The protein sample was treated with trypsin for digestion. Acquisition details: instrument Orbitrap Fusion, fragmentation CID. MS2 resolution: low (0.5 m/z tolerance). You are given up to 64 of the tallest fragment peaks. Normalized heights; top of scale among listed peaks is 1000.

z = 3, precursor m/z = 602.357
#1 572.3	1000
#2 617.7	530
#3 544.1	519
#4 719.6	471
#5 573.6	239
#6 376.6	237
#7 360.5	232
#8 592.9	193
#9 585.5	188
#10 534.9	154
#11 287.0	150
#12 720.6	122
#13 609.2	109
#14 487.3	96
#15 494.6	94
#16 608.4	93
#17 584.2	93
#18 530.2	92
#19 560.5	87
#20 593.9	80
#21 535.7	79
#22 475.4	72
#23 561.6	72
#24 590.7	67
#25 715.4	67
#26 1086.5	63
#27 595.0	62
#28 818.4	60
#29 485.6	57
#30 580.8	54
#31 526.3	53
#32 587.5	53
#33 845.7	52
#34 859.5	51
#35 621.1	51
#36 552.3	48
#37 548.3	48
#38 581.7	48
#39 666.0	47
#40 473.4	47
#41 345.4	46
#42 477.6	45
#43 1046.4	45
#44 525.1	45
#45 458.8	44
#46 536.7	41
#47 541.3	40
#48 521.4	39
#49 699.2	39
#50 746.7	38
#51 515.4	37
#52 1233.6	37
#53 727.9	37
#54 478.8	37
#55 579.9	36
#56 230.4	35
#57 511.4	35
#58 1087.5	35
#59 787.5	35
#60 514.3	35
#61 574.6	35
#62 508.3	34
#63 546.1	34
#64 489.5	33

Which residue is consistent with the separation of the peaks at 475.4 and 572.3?
The two peaks differ by 96.9; this matches proline (P), residue mass 97.1.

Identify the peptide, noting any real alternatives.
IADSK[TMT6plex]DQVFPVK[TMT6plex], 0.99

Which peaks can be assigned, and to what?
y3^2 287.0
y4^2 360.5
y1 376.6
y2 475.4
b7^2 494.6
b8-H2O^2 534.9
b8^2 544.1
y3 572.3
b9-H2O^2 608.4
b9^2 617.7
b10^2 666.0
y4 719.6
y4 isotope 720.6
b6 859.5

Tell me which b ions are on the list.
b6, b7, b8, b9 and b10.

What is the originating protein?
Anthrax toxin receptor 2 (Antxr2, Q6DFX2), residues 189 to 200.

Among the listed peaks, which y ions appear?
y1, y2, y3 and y4.

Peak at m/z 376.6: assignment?
The annotation at m/z 376.6 is y1, which stands for the last residue (K), charge 1+.